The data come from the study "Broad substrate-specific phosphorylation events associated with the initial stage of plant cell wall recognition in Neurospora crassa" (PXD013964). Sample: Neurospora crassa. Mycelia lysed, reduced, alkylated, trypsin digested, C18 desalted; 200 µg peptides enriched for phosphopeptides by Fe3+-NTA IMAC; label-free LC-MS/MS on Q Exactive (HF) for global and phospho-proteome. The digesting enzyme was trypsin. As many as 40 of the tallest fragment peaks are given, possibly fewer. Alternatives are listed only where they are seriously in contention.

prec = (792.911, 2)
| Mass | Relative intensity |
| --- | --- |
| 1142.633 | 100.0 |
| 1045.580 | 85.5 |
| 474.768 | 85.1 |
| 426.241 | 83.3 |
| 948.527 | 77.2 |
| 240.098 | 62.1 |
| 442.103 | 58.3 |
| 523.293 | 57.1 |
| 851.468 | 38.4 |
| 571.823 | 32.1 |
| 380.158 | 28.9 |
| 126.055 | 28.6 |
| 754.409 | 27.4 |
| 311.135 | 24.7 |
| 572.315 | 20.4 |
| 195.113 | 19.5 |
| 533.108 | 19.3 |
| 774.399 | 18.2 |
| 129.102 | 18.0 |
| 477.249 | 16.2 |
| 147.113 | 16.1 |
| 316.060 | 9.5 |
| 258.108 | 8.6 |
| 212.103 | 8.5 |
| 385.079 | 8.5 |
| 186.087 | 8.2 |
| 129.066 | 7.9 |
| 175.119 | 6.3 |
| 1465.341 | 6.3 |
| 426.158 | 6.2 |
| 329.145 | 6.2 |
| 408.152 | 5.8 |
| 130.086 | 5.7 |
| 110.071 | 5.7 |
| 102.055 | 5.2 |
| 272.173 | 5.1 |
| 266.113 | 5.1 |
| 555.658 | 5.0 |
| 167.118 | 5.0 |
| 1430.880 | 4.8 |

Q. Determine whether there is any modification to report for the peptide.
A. No, nothing to report.

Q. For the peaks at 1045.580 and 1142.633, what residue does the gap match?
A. The spacing comes out at 97.053. That corresponds to proline (P), residue mass 97.053.

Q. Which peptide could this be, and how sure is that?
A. EQANPPPPPAAATAPR
Assignment confidence: near certain

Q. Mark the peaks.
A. 175.119 (y1) | 272.173 (y2) | 851.468 (y9) | 426.241 (y9²⁺) | 948.527 (y10) | 474.768 (y10²⁺) | 1045.580 (y11) | 523.293 (y11²⁺) | 1142.633 (y12) | 571.823 (y12²⁺) | 258.108 (b2) | 329.145 (b3) | 240.098 (b2-H2O) | 311.135 (b3-H2O) | 426.158 (b4-NH3) | 102.055 (a1) | 167.118 (internal-PP-CO) | 186.087 (internal-AN) | 195.113 (internal-PP) | 212.103 (internal-NP)